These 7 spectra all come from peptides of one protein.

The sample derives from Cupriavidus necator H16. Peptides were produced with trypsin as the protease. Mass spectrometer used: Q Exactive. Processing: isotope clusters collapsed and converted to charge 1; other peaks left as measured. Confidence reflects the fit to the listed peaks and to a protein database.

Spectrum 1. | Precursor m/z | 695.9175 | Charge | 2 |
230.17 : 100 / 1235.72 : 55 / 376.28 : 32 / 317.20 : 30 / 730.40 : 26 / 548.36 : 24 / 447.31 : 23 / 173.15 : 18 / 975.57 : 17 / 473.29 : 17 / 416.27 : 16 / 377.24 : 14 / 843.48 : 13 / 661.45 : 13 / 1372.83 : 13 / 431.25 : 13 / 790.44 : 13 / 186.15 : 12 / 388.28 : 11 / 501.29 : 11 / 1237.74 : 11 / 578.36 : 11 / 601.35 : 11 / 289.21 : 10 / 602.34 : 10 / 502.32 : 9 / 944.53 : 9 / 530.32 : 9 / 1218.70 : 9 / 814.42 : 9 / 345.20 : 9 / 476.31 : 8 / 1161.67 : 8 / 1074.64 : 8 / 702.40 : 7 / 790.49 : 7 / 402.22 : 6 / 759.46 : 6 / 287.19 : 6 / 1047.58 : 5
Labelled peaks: 376.28 y1, 447.31 y2, 548.36 y3, 661.45 y4, 790.49 y5, 975.57 y7, 1074.64 y8, 317.20 b1, 416.27 b2, 473.29 b3, 601.35 b4, 730.40 b5, 843.48 b6, 944.53 b7, 289.21 a1, 388.28 a2, 702.40 a5, 230.17 intact tag
Candidates:
#1 [TMT6plex]-SVGQEITAK[TMT6plex]: secure, 99%

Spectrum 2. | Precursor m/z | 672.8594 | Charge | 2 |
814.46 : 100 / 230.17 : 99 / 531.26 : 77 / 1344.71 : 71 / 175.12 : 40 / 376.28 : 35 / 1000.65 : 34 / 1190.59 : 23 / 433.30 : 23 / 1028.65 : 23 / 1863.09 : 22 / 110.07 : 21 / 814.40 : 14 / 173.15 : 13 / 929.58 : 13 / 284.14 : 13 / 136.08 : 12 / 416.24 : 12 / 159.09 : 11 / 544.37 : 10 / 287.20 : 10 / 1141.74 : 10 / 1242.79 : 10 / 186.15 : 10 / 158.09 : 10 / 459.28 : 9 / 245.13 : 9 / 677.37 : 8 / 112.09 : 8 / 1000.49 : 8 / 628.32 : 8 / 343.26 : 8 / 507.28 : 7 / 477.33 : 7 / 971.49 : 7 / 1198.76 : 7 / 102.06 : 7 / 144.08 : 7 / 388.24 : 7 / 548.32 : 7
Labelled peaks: 175.12 y1, 814.46 y7, 416.24 b2, 531.26 b3, 628.32 b4, 814.40 b5, 158.09 y1-NH3, 245.13 y2-NH3, 388.24 a2, 1344.71 precursor, 102.06 imm(E), 112.09 imm(R-NH3), 159.09 imm(W), 230.17 intact tag
Candidates:
#1 [TMT6plex]-GEDPWVGISR: secure, 99%

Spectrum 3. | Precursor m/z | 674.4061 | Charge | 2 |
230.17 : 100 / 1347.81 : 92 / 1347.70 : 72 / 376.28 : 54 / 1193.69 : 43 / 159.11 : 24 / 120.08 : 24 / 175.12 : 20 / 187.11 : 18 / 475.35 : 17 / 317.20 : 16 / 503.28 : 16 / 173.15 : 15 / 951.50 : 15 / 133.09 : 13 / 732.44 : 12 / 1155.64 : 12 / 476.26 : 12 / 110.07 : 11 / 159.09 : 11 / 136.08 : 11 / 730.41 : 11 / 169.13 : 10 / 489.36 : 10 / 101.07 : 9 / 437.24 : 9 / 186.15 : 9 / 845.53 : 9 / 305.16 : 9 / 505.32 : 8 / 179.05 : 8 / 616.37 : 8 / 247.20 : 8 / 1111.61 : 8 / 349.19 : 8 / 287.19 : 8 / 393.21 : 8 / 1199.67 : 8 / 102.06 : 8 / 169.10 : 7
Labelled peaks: 376.28 y1, 505.32 y2, 732.44 y4, 845.53 y5, 317.20 b1, 503.28 b2, 616.37 b3, 730.41 b4, 1347.81 precursor, 102.06 imm(E), 159.09 imm(W), 230.17 intact tag
Candidates:
#1 [TMT6plex]-SWLNLEK[TMT6plex]: secure, 99%

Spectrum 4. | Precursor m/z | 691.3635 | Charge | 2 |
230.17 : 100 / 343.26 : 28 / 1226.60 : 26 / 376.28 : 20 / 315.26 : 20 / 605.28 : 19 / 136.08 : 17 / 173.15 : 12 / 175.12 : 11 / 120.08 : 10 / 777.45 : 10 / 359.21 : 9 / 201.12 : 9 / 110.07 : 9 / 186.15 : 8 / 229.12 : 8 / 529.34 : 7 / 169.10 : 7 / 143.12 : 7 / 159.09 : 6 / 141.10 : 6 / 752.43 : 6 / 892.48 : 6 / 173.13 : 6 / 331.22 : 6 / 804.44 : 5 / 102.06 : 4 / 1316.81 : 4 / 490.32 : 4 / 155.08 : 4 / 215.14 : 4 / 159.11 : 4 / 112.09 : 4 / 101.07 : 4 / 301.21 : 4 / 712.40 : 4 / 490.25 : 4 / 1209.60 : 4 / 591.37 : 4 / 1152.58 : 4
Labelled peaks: 376.28 y1, 490.32 y2, 591.37 y3, 777.45 y4, 892.48 y5, 359.21 b1, 490.25 b2, 605.28 b3, 331.22 a1, 102.06 imm(E), 159.09 imm(W), 230.17 intact tag
Candidates:
#1 [TMT6plex]-EMDWTNK[TMT6plex]: secure, 99%

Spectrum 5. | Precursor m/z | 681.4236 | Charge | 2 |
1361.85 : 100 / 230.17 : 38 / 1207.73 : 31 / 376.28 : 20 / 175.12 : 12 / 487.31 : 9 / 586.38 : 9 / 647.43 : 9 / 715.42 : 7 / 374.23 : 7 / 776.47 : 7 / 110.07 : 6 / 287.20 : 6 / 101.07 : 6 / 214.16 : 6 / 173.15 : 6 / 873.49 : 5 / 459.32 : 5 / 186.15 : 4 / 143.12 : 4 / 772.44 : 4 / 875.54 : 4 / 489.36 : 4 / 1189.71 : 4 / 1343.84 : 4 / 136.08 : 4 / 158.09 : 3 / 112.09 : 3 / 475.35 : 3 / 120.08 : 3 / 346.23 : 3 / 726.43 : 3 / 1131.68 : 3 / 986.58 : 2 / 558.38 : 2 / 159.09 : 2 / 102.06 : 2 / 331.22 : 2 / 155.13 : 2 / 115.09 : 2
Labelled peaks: 376.28 y1, 489.36 y2, 647.43 y4, 776.47 y5, 875.54 y6, 374.23 b2, 487.31 b3, 586.38 b4, 715.42 b5, 772.44 b6, 873.49 b7, 986.58 b8, 346.23 a2, 459.32 a3, 558.38 a4, 1361.85 precursor, 230.17 intact tag
Candidates:
#1 [TMT6plex]-GSLVQ[Deamidated]GTIK[TMT6plex]: secure, 99%

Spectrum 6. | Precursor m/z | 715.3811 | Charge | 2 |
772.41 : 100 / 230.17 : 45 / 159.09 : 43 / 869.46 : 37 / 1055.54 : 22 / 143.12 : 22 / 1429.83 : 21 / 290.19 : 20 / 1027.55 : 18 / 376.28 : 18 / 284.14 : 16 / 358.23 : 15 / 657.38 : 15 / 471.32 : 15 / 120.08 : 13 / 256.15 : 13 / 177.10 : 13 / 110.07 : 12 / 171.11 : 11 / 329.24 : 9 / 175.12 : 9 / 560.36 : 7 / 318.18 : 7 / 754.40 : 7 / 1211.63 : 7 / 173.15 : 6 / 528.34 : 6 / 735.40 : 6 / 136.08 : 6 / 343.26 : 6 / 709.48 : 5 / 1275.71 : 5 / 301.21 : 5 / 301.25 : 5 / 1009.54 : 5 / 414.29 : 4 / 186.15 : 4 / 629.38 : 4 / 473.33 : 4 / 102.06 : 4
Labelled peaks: 358.23 b1, 471.32 b2, 528.34 b3, 657.38 b4, 772.41 b5, 869.46 b6, 1055.54 b7, 1211.63 b9, 754.40 b5-H2O, 629.38 a4, 1027.55 a7, 143.12 internal LG-CO, 171.11 internal LG, 256.15 internal PW-CO, 284.14 internal PW, 102.06 imm(E), 159.09 imm(W), 230.17 intact tag
Candidates:
#1 [TMT6plex]-QLGEDPWVGIS: secure, 99%

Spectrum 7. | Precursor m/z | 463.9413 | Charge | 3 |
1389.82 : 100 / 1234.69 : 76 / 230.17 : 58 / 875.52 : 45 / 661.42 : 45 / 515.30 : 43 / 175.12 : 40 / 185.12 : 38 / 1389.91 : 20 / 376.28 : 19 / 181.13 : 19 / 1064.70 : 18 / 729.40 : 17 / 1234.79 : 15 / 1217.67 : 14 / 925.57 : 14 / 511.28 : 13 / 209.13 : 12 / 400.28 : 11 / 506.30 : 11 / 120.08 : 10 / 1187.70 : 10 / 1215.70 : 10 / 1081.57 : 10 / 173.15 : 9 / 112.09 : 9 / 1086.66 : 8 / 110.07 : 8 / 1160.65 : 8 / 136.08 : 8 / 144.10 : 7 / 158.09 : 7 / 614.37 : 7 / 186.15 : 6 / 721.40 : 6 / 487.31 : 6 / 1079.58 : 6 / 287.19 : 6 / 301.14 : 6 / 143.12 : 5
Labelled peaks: 175.12 y1, 661.42 y3, 875.52 y5, 287.19 b1, 400.28 b2, 515.30 b3, 614.37 b4, 729.40 b5, 1086.66 b6, 1215.70 b7, 158.09 y1-NH3, 487.31 a3, 1187.70 a7, 1389.82 precursor, 112.09 imm(R-NH3), 230.17 intact tag
Candidates:
#1 [TMT6plex]-GIDVDK[TMT6plex]ER: secure, 99%

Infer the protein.
30S ribosomal protein S1 (rpsA, Q0KDH6).

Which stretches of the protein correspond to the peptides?
SWLNLEK (99-105), SVGQEITAK (241-249), QLGEDPWVGIS (266-276), GEDPWVGISR (268-277), EMDWTNK (313-319), GIDVDKER (426-433), GSLVQGTIK (456-464).

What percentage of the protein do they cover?
That is 52 of 564 residues, so 9%.